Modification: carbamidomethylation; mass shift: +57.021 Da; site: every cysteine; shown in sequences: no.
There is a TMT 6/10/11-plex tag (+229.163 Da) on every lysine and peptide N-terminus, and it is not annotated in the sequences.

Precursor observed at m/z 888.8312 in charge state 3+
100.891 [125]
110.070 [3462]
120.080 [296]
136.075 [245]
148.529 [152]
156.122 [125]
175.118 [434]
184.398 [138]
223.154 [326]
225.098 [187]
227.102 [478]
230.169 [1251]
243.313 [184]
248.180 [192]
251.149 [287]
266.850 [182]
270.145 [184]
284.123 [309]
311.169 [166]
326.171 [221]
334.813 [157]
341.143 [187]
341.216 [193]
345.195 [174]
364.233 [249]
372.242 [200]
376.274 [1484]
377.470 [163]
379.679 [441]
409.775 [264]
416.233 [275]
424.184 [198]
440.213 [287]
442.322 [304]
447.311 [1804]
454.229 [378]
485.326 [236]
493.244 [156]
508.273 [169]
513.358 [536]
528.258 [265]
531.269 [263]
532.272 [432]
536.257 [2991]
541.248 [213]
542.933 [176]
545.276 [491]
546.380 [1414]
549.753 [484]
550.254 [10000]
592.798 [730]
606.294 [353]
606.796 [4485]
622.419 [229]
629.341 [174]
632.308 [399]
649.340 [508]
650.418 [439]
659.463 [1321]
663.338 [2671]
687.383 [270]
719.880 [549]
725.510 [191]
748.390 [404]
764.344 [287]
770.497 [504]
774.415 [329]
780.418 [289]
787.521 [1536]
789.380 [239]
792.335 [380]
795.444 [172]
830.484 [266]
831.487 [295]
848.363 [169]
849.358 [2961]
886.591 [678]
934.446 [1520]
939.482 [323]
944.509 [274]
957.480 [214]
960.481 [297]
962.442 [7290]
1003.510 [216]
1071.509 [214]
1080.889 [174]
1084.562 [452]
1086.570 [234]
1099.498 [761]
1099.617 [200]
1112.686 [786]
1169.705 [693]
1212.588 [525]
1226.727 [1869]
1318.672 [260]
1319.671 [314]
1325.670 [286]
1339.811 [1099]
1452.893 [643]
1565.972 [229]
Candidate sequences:
1) DAESCGLHLLLGGPEVQLVAK (99%)
Mods: only the fixed ones
Elemental formula: C112[13C]8H200N28[15N]2O35S
Calculated mass: 2663.4722 Da
Precursor error: -0.2 ppm
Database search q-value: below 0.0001
Protein match: C4a anaphylatoxin (A0ABI7YU38)
Position in protein: 198-218
Protein's organism: Felis catus
Labelled peaks:
110.070,immonium H
223.154,internal LH-CO
227.102,internal PE
230.169,whole tag
251.149,internal LH
284.123,internal GPE
326.171,internal PEV
341.143,internal GGPE
341.216,internal VQL
345.195,b1
364.233,internal LHL
376.274,y1
416.233,b2
447.311,y2
454.229,internal PEVQ
541.248,b8-H2O^2
545.276,b3
546.380,y3
550.254,b8^2
606.796,b9^2
632.308,b4
659.463,y4
663.338,b10^2
719.880,b11^2
748.390,b12^2
764.344,a5
770.497,y5-NH3
787.521,y5
792.335,b5
849.358,b6
886.591,y6
934.446,a7
939.482,b16^2
962.442,b7
1003.510,b17^2
1071.509,a8
1099.498,b8
1112.686,y8
1169.705,y9
1212.588,b9
1226.727,y10
1325.670,b10
1339.811,y11
1452.893,y12
1565.972,y13

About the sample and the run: The biological source of the sample is Felis catus. Sample details: material: kidney cortex. The proteins had been digested by trypsin. The instrument was Orbitrap Fusion Lumos.